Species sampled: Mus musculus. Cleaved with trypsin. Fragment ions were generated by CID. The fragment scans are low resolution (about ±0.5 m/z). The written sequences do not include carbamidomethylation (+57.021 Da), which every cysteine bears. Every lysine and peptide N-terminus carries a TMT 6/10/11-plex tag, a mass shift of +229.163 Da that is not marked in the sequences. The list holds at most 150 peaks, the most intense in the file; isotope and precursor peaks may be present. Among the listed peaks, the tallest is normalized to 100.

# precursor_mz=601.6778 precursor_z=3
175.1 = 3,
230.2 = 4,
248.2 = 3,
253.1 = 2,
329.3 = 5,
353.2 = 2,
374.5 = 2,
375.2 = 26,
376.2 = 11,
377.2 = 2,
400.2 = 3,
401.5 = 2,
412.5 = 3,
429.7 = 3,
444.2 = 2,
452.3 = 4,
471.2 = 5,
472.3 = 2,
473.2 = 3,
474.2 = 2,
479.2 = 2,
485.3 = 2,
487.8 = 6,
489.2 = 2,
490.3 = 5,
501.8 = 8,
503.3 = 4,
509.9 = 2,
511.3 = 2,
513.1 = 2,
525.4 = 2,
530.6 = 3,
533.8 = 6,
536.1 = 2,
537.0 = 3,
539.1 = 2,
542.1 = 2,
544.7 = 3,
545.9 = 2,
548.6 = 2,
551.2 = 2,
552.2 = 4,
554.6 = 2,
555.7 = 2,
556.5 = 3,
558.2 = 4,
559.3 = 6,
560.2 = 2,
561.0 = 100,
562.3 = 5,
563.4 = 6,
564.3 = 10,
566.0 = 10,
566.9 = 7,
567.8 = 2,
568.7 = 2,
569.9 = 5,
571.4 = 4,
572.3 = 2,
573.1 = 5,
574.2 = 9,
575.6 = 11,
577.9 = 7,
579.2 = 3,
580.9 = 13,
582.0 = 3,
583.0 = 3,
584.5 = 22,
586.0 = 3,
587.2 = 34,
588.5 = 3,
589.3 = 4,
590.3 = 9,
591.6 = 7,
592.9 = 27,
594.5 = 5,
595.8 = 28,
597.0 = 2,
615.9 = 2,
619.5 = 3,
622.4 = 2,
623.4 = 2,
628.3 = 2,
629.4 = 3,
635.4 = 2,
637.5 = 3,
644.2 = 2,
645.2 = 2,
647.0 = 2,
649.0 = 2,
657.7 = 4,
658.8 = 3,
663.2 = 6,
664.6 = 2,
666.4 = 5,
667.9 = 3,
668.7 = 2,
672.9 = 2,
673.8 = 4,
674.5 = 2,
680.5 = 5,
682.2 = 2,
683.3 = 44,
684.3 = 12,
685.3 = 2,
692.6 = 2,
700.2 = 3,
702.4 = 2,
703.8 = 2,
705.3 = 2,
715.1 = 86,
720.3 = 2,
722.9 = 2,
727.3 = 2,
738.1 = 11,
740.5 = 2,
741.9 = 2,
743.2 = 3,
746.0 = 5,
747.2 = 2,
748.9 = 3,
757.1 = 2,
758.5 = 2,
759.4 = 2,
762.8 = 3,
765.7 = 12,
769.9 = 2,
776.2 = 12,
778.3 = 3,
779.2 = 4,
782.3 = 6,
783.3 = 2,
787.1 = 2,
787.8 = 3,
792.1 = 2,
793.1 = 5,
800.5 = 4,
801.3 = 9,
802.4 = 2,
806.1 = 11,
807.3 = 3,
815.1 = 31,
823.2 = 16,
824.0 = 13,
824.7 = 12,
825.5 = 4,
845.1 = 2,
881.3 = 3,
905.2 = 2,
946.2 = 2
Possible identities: not identified
Neutral mass: 1802.012 Da